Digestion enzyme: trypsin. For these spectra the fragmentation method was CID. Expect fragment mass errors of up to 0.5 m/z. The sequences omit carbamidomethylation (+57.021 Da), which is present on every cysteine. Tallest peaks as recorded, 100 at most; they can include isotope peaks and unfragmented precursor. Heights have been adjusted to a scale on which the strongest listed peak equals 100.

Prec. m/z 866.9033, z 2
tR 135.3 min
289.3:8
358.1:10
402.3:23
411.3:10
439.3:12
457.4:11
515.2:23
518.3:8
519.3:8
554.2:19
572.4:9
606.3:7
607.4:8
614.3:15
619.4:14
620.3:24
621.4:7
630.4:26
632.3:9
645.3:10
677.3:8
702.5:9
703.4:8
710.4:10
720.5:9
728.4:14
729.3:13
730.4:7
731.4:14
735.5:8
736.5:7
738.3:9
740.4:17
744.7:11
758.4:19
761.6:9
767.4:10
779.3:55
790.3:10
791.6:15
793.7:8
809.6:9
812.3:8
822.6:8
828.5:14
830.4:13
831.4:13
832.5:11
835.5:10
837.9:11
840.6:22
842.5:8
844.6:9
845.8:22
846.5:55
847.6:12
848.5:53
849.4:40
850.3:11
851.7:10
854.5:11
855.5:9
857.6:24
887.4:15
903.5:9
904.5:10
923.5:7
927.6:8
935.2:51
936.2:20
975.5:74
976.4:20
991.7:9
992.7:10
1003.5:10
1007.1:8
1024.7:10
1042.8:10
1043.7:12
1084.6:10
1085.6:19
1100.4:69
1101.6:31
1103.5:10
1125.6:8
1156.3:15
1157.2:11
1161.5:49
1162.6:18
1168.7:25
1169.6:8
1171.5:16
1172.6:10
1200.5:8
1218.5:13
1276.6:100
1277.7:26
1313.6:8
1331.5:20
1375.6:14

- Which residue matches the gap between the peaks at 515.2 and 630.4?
  They sit 115.2 apart, and that matches aspartate (D) (residue mass 115.0).

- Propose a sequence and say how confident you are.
  EDLVDWEDTDILNR
Confidence: 99%

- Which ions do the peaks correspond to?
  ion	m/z
y2	289.3
b3	358.1
y3	402.3
b4-H2O	439.3
b4	457.4
y4	515.2
b5-H2O	554.2
b5	572.4
y5	630.4
y6	731.4
b6-H2O	740.4
b6	758.4
y7	846.5
y7 isotope	847.6
b7	887.4
y8	975.5
y8 isotope	976.4
b9	1103.5
y9	1161.5
y9 isotope	1162.6
b10-H2O	1200.5
b10	1218.5
y10	1276.6
y10 isotope	1277.7
b11-H2O	1313.6
b11	1331.5
y11	1375.6

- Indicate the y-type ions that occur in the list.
  y2, y3, y4, y5, y6, y7, y8, y9, y10 and y11.

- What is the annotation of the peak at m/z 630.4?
  Ion y5 is the peak at m/z 630.4: the last 5 residues (DILNR), charge 1+.